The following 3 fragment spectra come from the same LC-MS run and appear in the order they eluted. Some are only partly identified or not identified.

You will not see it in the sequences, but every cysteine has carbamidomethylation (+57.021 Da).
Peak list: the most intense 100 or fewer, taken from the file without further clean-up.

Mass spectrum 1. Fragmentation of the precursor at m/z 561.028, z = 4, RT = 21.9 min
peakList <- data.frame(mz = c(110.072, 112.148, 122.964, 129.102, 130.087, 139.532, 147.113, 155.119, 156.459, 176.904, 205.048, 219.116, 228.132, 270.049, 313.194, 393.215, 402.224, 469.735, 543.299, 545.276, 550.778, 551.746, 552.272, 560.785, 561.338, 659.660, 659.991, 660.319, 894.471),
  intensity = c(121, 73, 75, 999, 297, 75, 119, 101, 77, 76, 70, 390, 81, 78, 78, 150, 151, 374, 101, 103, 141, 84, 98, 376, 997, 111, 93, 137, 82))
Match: AFIDFYSFQNHKTTHAGEK 0.20 / KKSEPDDELLFDFLN(+0.98)SSQK 0.20 / KKSEPDDELLFDFLNSSQ(+0.98)K 0.15 / KKSEPDDELLFDFLNSSQK as its M+1 isotope 0.05
Marked peaks for the first candidate:
110.072 → H immonium
129.102 → y1-H2O
130.087 → y1-NH3
147.113 → y1
219.116 → b2

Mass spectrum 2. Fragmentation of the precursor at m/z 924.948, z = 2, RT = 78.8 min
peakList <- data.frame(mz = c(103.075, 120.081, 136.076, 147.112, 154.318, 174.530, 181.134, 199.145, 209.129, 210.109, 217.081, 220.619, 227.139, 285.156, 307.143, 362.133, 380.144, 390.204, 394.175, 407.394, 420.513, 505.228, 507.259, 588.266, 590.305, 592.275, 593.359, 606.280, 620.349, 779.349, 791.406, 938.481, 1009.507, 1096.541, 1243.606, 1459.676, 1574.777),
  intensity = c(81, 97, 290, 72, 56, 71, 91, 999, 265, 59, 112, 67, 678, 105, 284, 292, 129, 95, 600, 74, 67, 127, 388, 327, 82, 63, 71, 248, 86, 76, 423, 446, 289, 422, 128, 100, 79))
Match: (+42.01)-ALYDTFSAFGNILSCK 0.85
Modifications: acetylation on the N-terminus | Residues the ladder does not order: A1-L2, G10-N11
Marked peaks:
120.081 → F immonium
136.076 → Y immonium
147.112 → y1
199.145 → a2
209.129 → b2-H2O
217.081 → internal DT
227.139 → b2
285.156 → internal GNI
307.143 → y2
362.133 → internal YDT-H2O
380.144 → internal YDT
390.204 → b3
394.175 → y3
505.228 → b4
507.259 → y4
588.266 → b5-H2O
606.280 → b5
620.349 → y5
791.406 → y7
938.481 → y8
1009.507 → y9
1096.541 → y10
1243.606 → y11
1459.676 → y13

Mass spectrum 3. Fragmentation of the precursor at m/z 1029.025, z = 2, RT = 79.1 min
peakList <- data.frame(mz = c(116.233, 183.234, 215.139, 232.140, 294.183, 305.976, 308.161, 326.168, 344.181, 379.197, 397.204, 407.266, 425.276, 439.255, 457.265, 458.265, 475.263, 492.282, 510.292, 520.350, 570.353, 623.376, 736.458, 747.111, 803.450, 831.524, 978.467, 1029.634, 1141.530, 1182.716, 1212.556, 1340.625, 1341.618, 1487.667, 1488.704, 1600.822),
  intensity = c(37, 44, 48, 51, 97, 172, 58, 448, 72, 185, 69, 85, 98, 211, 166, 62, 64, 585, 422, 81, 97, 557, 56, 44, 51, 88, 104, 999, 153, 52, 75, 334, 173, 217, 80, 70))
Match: (+42.01)-ISTILFGAAYTCLEAATGR 0.90
Modifications: acetylation on the N-terminus | Residues the ladder does not order: I1-T3, G7-A8, T11-E14, A15-T17, G18-R19
Marked peaks:
215.139 → a2
232.140 → y2
326.168 → b3-H2O
344.181 → b3
439.255 → b4-H2O
457.265 → b4
458.265 → b4 isotope
475.263 → y5
570.353 → b5
978.467 → y9
1141.530 → y10
1212.556 → y11
1340.625 → y13
1341.618 → y13 isotope

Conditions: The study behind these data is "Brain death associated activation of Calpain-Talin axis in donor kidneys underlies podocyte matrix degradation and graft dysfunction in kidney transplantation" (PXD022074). Sample origin: Homo sapiens. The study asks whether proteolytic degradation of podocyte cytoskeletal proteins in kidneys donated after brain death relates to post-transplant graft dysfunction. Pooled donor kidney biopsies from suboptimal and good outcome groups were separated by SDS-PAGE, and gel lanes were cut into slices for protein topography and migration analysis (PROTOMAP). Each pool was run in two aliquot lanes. The sample was digested using trypsin. Mass spectrometer: Q Exactive HF.